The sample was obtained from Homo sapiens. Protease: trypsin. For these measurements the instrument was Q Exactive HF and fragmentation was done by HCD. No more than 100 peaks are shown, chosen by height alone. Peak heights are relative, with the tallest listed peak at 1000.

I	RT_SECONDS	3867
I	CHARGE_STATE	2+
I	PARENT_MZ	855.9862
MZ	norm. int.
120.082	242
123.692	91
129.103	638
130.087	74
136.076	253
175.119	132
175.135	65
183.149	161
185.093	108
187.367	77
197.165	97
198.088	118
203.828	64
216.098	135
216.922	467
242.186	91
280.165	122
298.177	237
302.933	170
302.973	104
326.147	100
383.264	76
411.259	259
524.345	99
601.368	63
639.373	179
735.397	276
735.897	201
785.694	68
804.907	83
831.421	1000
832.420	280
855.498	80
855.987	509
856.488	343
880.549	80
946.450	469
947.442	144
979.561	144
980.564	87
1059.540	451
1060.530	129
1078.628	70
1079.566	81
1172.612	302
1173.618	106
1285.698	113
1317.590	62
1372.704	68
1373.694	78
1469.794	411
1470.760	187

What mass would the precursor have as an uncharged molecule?
1709.958 Da, from (m/z − 1.00728) × 2.

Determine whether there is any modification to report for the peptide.
No modifications to list.

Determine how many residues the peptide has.
Peptide length = 15 residues.

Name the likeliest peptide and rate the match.
KLPSLLLDPTEETVR (confidence 0.99)

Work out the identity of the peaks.
175.119 -> y1 +R; 831.421 -> y7; 946.450 -> y8 +D; 1059.540 -> y9 +L; 1172.612 -> y10 +L; 1285.698 -> y11 +L; 1469.794 -> y13 +PS; 735.397 -> y13^2; 242.186 -> b2 +KL; 383.264 -> b7^2; 880.549 -> b8 +D; 855.987 -> precursor^2; 185.093 -> int PS; 280.165 -> int LPS-H2O; 298.177 -> int LPS; 411.259 -> int LPSL; 524.345 -> int PSLLL; 639.373 -> int PSLLLD; 735.897 -> y13^2+i; 832.420 -> y7+i; 856.488 -> precursor^2+i; 1173.618 -> y10+i

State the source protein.
Transcription factor E2F6 (E2F6, O75461), residues 9 to 23.